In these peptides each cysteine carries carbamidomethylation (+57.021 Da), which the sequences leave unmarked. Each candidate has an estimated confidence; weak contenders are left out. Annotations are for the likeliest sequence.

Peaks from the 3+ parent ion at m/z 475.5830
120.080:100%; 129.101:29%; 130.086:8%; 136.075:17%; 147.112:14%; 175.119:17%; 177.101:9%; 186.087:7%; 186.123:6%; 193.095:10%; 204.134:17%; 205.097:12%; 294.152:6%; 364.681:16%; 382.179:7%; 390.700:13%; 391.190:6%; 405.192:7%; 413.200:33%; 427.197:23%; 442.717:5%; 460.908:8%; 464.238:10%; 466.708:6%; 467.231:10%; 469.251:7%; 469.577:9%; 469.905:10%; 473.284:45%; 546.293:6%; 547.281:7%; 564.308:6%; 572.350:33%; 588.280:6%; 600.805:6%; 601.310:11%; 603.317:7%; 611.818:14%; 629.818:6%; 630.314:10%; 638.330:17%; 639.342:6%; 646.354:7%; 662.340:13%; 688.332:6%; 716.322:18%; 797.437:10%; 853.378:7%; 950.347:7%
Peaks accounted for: y1 175.119, y4 473.284, y5 572.350, y10++ 611.818, y11++ 662.340, b5 588.280, b6 716.322, b7 853.378, b7++ 427.197, y10-NH3++ 603.317, a6 688.332, p-H2O+++ 469.577, p-NH3+++ 469.905
ID: TTDRNQHVANLR - confident
Precursor mass error: -0.6 ppm
Matched intensity: 31%
Cleavages seen: 7 of 11
Species: Caenorhabditis elegans
Precursor neutral mass: 1423.727 Da
Order not fixed by the main ion series: D3-N5, A9-L11

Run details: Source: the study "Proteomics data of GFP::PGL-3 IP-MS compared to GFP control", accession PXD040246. The sample under study is from Caenorhabditis elegans. Enzyme: trypsin. Fragmentation was carried out by HCD, with Orbitrap Exploris 480 as the instrument.